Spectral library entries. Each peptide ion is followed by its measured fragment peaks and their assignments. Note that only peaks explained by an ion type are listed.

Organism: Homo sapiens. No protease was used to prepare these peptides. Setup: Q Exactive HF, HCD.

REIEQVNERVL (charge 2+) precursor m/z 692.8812
102.055 [22] E immonium
112.087 [33] R-NH3 immonium
231.170 [49] y2
269.125 [42] b2-NH3
286.151 [30] b2
370.245 [36] y3-NH3
387.272 [149] y3
511.251 [21] b4-NH3
528.278 [116] b4
569.288 [40] b9-NH3 2+
577.800 [463] b9 2+
613.334 [106] y5-NH3
618.823 [58] b10-NH3 2+
627.333 [117] b10 2+
630.356 [33] y5
656.334 [81] b5
683.876 [75] p-H2O 2+
684.368 [999] p-NH3 2+
729.427 [33] y6
755.408 [82] b6
857.488 [123] y7
869.448 [73] b7
970.500 [46] a8
986.527 [53] y8
998.487 [124] b8
1099.612 [65] y9
1137.564 [75] b9-NH3
1228.652 [96] y10
Confidence in the match: very strong

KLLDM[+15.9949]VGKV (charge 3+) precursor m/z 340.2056
72.082 [663] V immonium
84.081 [999] K-NH3 immonium
86.097 [365] L/I immonium
88.040 [40] D immonium
101.108 [34] a1
118.087 [59] y1
225.160 [47] b2-NH3
242.186 [28] b2
246.182 [63] y2
303.203 [294] y3
318.872 [37] p-CH4SO 3+
337.260 [26] b3-H2O
355.271 [45] b3
376.154 [32] LDM[+15.9949] internal
402.271 [115] y4
452.287 [22] b4-H2O
453.271 [41] b4-NH3
470.298 [221] b4
553.335 [48] b5-CH4SO
600.336 [37] y6-CH4SO
617.333 [25] b5
709.424 [28] b7-CH4SO
713.419 [23] y7-CH4SO
Confidence in the match: very strong

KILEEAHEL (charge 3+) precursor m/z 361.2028
84.045 [358] E-H2O immonium
84.081 [414] K-NH3 immonium
86.097 [999] L/I immonium
101.108 [69] a1
102.056 [503] E immonium
110.072 [215] H immonium
132.102 [286] y1
242.187 [86] b2
320.136 [87] EAH-H2O internal
327.275 [65] a3
337.260 [60] b3-H2O
338.147 [118] EAH internal
355.271 [151] b3
398.203 [92] y3
469.242 [111] y4
598.283 [69] y5
Confidence in the match: very strong

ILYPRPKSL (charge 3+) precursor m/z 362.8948
84.081 [268] K-NH3 immonium
86.097 [999] L/I immonium
132.102 [102] y1
136.076 [367] Y immonium
199.181 [133] a2
201.124 [24] y2-H2O
216.135 [70] KS internal
219.134 [54] y2
226.156 [22] PK internal
227.175 [33] b2
249.160 [287] LY-CO internal
254.162 [48] PR internal
277.155 [36] LY internal
340.217 [23] y6-H2O 2+
347.229 [68] y3
349.222 [198] y6 2+
421.749 [29] y7-H2O 2+
422.240 [37] y7-NH3 2+
430.753 [124] y7 2+
479.311 [26] PRPK internal
697.437 [494] y6
860.500 [34] y7
Confidence in the match: very strong

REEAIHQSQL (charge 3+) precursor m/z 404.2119
84.045 [327] E-H2O immonium
86.097 [999] L/I immonium
101.072 [149] Q immonium
102.056 [96] E immonium
110.072 [579] H immonium
132.102 [270] y1
243.135 [58] y2-NH3
286.152 [47] b2
368.691 [218] b6 2+
415.195 [83] b3
432.720 [401] b7 2+
467.231 [224] b8-H2O 2+
476.237 [454] b8 2+
486.229 [77] b4
531.261 [43] b9-H2O 2+
531.754 [117] b9-NH3 2+
571.321 [49] a5
599.316 [237] b5
736.375 [233] b6
Confidence in the match: very strong